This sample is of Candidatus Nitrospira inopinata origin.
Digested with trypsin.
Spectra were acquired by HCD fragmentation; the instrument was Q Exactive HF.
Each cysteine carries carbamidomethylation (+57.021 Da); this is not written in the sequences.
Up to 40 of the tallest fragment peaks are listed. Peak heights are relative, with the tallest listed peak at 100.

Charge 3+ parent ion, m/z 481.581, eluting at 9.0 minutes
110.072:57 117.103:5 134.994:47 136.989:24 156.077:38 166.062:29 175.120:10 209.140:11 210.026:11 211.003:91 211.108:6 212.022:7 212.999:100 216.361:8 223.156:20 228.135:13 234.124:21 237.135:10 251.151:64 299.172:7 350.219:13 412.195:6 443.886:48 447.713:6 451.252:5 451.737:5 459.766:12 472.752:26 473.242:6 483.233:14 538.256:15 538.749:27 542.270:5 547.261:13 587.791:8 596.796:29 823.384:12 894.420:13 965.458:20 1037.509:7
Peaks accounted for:
immonium H	110.072
y1	156.077
int HV-CO	209.140
a2	223.156
int VQ	228.135
int HV	237.135
b2	251.151
int VQA	299.172
b3	350.219
y7++	412.195
y12+++	443.886
y8++	447.713
y9++	483.233
y10-H2O++	538.256
y10-NH3++	538.749
y4	542.270
y10++	547.261
y11-H2O++	587.791
y11++	596.796
y7	823.384
y8	894.420
y9	965.458
Peptide call: LHVQAAGSHRTEH
Confidence in the match: confident
Mods: none
Calculated monoisotopic mass: 1441.7175 Da
Matched intensity: 52%
Cleavages seen: 8 of 12
Source protein: Squalene--hopene cyclase (shc, A0A0S4KTC5)
Position in protein: 712-724
Species: Candidatus Nitrospira
Neutral mass: 1441.721 Da
Residues whose order the peaks leave open: G7-H9, R10-E12